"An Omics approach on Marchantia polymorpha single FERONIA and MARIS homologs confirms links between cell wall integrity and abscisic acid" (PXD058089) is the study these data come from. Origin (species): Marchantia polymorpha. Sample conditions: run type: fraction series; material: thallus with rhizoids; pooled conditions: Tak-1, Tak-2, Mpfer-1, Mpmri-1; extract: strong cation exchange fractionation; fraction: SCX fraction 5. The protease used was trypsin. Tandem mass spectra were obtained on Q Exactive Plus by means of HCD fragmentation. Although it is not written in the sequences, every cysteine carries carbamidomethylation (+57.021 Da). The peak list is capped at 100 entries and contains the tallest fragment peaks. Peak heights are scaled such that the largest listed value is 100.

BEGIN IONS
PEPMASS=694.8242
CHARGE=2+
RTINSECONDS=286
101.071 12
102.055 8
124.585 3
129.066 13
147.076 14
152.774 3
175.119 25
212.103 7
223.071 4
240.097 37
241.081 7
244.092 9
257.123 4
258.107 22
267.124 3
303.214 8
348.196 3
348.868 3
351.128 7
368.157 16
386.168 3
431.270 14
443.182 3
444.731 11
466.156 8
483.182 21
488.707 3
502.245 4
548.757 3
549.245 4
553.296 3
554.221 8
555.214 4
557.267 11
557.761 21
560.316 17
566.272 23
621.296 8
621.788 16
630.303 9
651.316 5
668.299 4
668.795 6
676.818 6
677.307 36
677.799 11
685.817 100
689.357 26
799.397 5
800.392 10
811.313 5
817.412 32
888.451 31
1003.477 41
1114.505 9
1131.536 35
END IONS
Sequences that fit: {"EQQDAQEEQKR": 0.99}
Molecular formula: C54H89N19O24
Theoretical neutral mass: 1387.6328 Da
Explained intensity: 80%
Backbone bonds with an ion: 10 of 10
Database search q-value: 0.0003
Precursor neutral mass: 1387.634 Da
Order not shown by the fragments: none
What each peak is:
* 101.07 = Imm-Q
* 102.06 = a1
* 175.12 = y1
* 240.10 = b2-H2O
* 241.08 = b2-NH3
* 244.09 = int. QD
* 257.12 = int. QQ
* 258.11 = b2
* 303.21 = y2
* 368.16 = b3-H2O
* 386.17 = b3
* 431.27 = y3
* 444.73 = y7^2+
* 483.18 = b4-H2O
* 502.25 = y8^2+
* 554.22 = b5-H2O
* 557.27 = y9-H2O^2+
* 557.76 = y9-NH3^2+
* 560.32 = y4
* 566.27 = y9^2+
* 621.30 = y10-H2O^2+
* 621.79 = y10-NH3^2+
* 630.30 = y10^2+
* 685.82 = p-H2O^2+
* 689.36 = y5
* 799.40 = y6-H2O
* 800.39 = y6-NH3
* 811.31 = b7-H2O
* 817.41 = y6
* 888.45 = y7
* 1003.48 = y8
* 1114.51 = y9-NH3
* 1131.54 = y9